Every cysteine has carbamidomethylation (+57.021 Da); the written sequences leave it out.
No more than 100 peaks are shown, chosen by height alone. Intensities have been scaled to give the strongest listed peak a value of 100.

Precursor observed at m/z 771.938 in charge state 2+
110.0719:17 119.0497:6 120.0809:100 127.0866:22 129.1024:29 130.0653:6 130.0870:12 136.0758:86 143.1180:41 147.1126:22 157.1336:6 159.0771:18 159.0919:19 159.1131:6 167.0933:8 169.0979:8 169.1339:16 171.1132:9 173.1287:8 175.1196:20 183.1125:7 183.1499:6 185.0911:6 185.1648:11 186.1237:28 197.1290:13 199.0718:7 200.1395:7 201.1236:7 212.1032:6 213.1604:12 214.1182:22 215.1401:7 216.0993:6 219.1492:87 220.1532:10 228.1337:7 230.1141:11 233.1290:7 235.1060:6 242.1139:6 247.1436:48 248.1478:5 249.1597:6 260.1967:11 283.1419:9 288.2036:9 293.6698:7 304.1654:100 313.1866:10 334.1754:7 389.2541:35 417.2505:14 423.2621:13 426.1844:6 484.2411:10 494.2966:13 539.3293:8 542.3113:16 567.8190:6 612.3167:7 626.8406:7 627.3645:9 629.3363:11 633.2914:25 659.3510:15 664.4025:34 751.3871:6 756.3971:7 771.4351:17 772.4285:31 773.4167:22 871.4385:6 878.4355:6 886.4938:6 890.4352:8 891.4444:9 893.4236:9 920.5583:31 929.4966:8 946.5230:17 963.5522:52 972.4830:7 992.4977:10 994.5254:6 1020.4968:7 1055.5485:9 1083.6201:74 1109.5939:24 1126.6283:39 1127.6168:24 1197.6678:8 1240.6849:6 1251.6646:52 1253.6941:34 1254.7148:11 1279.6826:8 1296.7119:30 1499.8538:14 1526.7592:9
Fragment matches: -
Proposed sequence: unidentified
Precursor neutral mass: 1541.861 Da

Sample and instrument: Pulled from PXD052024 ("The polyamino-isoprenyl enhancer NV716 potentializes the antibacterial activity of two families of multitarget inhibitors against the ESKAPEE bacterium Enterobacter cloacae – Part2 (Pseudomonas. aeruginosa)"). Source organism: Pseudomonas aeruginosa BWHPSA046. Conditions of this sample: strain: PAO1; material: total cell lysate; extract: streptavidin enrichment of desthiobiotin-clicked proteins. For digestion, trypsin was used. Tandem mass spectra were obtained on Q Exactive Plus. These are deconvoluted peaks, so an ion of higher charge, the precursor included, can appear at its 1+ m/z.